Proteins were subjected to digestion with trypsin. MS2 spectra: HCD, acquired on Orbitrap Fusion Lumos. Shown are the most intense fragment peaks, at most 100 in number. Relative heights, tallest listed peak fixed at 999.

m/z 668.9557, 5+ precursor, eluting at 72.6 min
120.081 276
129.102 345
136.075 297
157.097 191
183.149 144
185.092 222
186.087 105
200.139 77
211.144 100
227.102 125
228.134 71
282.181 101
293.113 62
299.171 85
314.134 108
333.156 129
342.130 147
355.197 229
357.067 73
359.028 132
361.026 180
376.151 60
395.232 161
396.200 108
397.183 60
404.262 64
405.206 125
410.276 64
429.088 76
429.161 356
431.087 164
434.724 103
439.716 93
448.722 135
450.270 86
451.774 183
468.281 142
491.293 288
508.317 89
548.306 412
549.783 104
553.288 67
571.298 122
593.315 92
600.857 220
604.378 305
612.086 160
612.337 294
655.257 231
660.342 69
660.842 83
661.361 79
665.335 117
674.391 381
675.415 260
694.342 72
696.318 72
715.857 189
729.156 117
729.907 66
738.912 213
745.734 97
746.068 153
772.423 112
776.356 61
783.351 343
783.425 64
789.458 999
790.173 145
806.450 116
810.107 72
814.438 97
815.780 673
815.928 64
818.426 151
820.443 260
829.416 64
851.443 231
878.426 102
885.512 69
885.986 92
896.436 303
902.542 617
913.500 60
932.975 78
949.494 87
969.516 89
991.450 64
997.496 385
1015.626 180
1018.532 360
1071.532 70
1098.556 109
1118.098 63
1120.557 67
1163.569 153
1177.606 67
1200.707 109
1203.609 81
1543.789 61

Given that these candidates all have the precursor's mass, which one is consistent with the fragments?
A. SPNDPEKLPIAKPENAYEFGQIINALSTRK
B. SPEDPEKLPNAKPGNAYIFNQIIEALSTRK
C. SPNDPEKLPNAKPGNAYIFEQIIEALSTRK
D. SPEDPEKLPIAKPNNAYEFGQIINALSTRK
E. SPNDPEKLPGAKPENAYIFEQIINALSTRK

Option D, SPEDPEKLPIAKPNNAYEFGQIINALSTRK. In terms of matched b and y ions, the counts are 22 for A, 14 for B, 7 for C, 34 for D and 15 for E.

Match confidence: 0.99
Annotated peaks: 404.262 (y3) | 491.293 (y4) | 604.378 (y5) | 675.415 (y6) | 789.458 (y7) | 395.232 (y7 2+) | 902.542 (y8) | 451.774 (y8 2+) | 1015.626 (y9) | 508.317 (y9 2+) | 1200.707 (y11) | 600.857 (y11 2+) | 674.391 (y12 2+) | 738.912 (y13 2+) | 820.443 (y14 2+) | 1018.532 (y18 2+) | 1118.098 (y20 2+) | 745.734 (y20 3+) | 783.425 (y21 3+) | 815.780 (y22 3+) | 185.092 (b2) | 314.134 (b3) | 429.161 (b4) | 655.257 (b6) | 783.351 (b7) | 896.436 (b8) | 448.722 (b8 2+) | 1177.606 (b11) | 815.928 (b15 2+) | 851.443 (b16 2+) | 932.975 (b17 2+) | 997.496 (b18 2+) | 665.335 (b18 3+) | 1163.569 (b21 2+) | 129.102 (y1-H2O) | 885.512 (y8-NH3) | 729.907 (y13-H2O 2+) | 878.426 (b8-H2O) | 439.716 (b8-H2O 2+) | 157.097 (a2) | 183.149 (int. LP-CO) | 186.087 (int. NA) | 200.139 (int. AK) | 211.144 (int. LP) | 227.102 (int. PE) | 228.134 (int. IN) | 282.181 (int. PIA) | 293.113 (int. YE) | 299.171 (int. GQI) | 333.156 (int. FGQ) | 342.130 (int. PED) | 355.197 (int. PEK) | 397.183 (int. PNNA) | 410.276 (int. PIAK) | 468.281 (int. PEKL) | 696.318 (int. PEDPEK) | 120.081 (immonium F) | 136.075 (immonium Y) | 746.068 (y20 3+ M+1)